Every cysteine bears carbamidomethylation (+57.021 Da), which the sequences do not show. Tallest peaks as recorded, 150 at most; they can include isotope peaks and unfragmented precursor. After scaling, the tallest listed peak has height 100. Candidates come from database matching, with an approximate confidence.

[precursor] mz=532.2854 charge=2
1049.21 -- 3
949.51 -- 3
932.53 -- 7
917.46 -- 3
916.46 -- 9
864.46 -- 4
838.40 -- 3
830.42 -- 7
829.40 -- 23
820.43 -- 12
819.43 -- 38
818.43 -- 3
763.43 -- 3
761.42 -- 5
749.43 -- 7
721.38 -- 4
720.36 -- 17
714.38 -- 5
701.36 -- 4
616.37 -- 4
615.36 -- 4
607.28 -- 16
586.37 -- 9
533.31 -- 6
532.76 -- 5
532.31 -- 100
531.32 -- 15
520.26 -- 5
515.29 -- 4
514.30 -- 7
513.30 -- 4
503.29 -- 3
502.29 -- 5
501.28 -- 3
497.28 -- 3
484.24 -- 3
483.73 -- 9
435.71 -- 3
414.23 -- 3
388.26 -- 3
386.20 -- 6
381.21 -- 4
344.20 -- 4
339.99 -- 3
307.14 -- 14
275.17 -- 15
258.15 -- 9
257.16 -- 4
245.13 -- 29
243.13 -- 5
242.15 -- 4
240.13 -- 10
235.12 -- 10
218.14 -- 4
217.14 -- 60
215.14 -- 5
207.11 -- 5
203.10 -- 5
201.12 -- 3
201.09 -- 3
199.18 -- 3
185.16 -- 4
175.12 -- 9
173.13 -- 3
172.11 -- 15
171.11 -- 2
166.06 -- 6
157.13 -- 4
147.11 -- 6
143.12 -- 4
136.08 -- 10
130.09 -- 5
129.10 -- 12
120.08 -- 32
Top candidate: MIVLSNVCK
Confidence in the match: firm, 99%
Modified residues: only the fixed ones
Molecular formula: C45H82N12O13S2
Calculated monoisotopic mass: 1062.5566 Da
Precursor mass error: -0.3 ppm
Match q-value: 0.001
Order not shown by the fragments: N6-V7
Assignments: y1 (147.11), y2 (307.14), y4 (520.26), y5 (607.28), y6 (720.36), y7 (819.43), y8 (932.53), b2 (245.13), b3 (344.20), y1-H2O (129.10), y1-NH3 (130.09), a2 (217.14), a2 M+1 (218.14), y7 M+1 (820.43)

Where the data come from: The proteins were cleaved with trypsin. Acquired on Orbitrap Exploris 480 with HCD.